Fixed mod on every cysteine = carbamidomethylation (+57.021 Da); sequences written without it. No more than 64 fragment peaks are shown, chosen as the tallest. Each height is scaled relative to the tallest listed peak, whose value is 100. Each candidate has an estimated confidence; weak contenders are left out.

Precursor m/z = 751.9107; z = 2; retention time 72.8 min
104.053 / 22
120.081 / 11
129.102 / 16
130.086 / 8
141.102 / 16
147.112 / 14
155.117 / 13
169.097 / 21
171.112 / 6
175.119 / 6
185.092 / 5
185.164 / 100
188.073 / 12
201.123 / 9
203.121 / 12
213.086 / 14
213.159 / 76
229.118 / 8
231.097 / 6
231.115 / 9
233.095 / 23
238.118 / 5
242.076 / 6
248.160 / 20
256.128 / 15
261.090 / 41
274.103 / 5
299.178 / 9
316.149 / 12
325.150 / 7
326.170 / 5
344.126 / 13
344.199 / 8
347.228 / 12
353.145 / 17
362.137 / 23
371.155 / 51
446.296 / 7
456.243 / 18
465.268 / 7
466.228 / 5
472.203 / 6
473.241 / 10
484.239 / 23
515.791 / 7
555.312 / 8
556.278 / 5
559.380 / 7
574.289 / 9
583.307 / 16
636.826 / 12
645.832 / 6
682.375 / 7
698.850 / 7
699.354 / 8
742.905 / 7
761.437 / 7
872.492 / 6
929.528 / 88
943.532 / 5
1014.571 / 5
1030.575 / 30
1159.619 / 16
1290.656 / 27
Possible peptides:
1) IVMETPASDLVVTK (99%)
PTMs: none; Elemental formula: C66H115N15O22S; Precursor error: +0.4 ppm; Explained intensity: 83%; Cleavages seen: 10 of 13; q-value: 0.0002; Source protein: Bm6238 (Bm6238, A0A0K0JMB2); Precursor neutral mass: 1501.807 Da; Order taken from the database: I1-V2, P6-A7, S8-D9
Matched peaks:
147.112 → y1
248.160 → y2
347.228 → y3
446.296 → y4
559.380 → y5
761.437 → y7
929.528 → y9
465.268 → y9²⁺
1030.575 → y10
515.791 → y10²⁺
1159.619 → y11
1290.656 → y12
645.832 → y12²⁺
213.159 → b2
344.199 → b3
473.241 → b4
574.289 → b5
129.102 → y1-H2O
130.086 → y1-NH3
636.826 → y12-H2O²⁺
556.278 → b5-H2O
185.164 → a2
742.905 → precursor-H2O²⁺
141.102 → internal PA-CO
169.097 → internal PA
201.123 → internal VT
203.121 → internal VM-CO
213.086 → internal ET-H2O
229.118 → internal DL
231.097 → internal ET
231.115 → internal VM
233.095 → internal ME-CO
238.118 → internal PAS-H2O
256.128 → internal PAS
261.090 → internal ME
274.103 → internal ASD
316.149 → internal SDL
344.126 → internal MET-H2O
362.137 → internal MET
371.155 → internal PASD
484.239 → internal PASDL
583.307 → internal PASDLV
104.053 → M immonium

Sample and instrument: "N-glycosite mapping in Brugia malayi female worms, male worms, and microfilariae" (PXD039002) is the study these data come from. The biological source of the sample is Brugia malayi. Sample details: material: microfilariae; time: microfilariae; treatment: PNGase F deglycosylation in 18O water; extract: total tryptic peptides (no enrichment). The protein sample was treated with trypsin for digestion. MS/MS on Q Exactive, fragmentation by HCD.